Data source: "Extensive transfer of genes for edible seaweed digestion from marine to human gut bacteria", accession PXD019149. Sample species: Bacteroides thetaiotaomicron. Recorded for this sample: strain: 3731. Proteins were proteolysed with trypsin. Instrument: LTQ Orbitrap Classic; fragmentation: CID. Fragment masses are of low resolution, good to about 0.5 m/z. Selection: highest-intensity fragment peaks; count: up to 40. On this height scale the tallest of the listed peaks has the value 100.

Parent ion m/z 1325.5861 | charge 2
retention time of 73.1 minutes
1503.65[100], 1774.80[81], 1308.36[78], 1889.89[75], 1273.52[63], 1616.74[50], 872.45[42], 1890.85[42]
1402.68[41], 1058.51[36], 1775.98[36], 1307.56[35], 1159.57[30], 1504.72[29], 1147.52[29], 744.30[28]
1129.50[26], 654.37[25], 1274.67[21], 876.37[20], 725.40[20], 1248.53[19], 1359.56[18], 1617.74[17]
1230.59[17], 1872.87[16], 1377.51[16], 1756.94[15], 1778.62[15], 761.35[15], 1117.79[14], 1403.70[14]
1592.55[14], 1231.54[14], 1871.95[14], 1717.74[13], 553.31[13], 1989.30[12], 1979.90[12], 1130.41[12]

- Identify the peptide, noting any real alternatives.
  GDMLMNVDGTLTENTGEFATNYEK (99%)

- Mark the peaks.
  * 553.31 = y4+
* 654.37 = y5+
* 725.40 = y6+
* 744.30 = b7-NH3+
* 761.35 = b7+
* 872.45 = y7+
* 876.37 = b8+
* 1058.51 = y9+
* 1117.79 = y20++
* 1129.50 = b11-H2O+
* 1147.52 = b11+
* 1159.57 = y10+
* 1230.59 = b12-H2O+
* 1248.53 = b12+
* 1273.52 = y11+
* 1274.67 = y11+ 13C
* 1359.56 = b13-H2O+
* 1377.51 = b13+
* 1402.68 = y12+
* 1403.70 = y12+ 13C
* 1503.65 = y13+
* 1504.72 = y13+ 13C
* 1616.74 = y14+
* 1617.74 = y14+ 13C
* 1717.74 = y15+
* 1774.80 = y16+
* 1775.98 = y16+ 13C
* 1889.89 = y17+
* 1890.85 = y17+ 13C
* 1979.90 = b19-NH3+

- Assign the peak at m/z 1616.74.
  That peak, m/z 1616.74, is y14+: the last 14 residues (LTENTGEFATNYEK), charge 1+.